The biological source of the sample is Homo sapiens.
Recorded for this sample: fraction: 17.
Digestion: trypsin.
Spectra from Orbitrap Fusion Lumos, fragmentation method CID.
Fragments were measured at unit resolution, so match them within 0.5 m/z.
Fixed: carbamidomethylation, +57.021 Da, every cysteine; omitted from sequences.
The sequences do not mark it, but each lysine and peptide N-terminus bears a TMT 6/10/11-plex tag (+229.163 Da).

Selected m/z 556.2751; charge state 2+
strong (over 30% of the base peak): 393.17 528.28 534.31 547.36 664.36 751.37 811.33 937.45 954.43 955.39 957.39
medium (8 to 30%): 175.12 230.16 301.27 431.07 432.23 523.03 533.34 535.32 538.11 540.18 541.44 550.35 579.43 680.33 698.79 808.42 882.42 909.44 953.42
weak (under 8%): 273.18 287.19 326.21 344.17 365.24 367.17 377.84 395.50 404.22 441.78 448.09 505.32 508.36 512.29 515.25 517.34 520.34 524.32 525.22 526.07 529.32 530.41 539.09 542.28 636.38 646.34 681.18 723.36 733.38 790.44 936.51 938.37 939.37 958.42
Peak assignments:
ion	m/z
y1+	175.12
y5+	579.43
y6+	680.33
y7+	811.33
b1+	301.27
b2+	432.23
b3+	533.34
b4+	664.36
b5+	751.37
b6+	808.42
b7+	937.45
y2-NH3+	287.19
y3-NH3+	344.17
b3-H2O+	515.25
b4-H2O+	646.34
b5-H2O+	733.38
b6-H2O+	790.44
a1+	273.18
a2+	404.22
a3+	505.32
a4+	636.38
a5+	723.36
a7+	909.44
parent-H2O++	547.36
y6+ isotope	681.18
b7+ isotope	938.37
Potential peptides:
1. AMTMSGER (99%)
Modifications: only the fixed ones; Elemental formula: C41[13C]4H79N12[15N]O15S2; Calculated monoisotopic mass: 1110.5365 Da; Precursor error: -0.7 ppm; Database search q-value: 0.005; From protein: 26S proteasome non-ATPase regulatory subunit 2 (PSMD2, Q13200); Location: 130-137; Species: Homo sapiens; Measured neutral mass: 1110.536 Da; Cleavage: one end was not made by the enzyme; Order not shown by the fragments: none